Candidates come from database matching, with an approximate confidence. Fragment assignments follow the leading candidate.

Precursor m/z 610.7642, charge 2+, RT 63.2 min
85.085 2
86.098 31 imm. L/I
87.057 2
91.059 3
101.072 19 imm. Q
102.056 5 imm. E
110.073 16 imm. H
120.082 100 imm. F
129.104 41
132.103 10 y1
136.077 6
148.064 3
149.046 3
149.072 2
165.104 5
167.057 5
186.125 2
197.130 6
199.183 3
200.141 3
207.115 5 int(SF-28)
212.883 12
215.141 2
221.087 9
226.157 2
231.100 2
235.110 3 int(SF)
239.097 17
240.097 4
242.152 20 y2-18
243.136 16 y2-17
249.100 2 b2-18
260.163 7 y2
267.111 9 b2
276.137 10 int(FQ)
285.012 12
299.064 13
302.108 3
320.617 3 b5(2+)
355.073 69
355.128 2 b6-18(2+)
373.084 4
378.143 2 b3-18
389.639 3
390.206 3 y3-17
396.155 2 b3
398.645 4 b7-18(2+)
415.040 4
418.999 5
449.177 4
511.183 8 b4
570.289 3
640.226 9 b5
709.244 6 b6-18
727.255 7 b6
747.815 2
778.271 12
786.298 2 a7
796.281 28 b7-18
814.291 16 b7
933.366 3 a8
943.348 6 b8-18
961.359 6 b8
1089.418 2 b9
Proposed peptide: HEEDESSFQL
Chance of being right: 0.99
Competing matches: none in contention
Monoisotopic mass: 1219.4993 Da
Precursor neutral mass: 1219.514 Da
Stretches of unproven order: H1-E2

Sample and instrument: The sample analysed here came from Homo sapiens. Sample details: strain: HAP1; material: cultured cells; extract: HLA class I immunopeptides (W6/32 immunoprecipitation). No protease step here; the peptides were measured undigested. MS2 spectra: HCD, acquired on Q Exactive HF.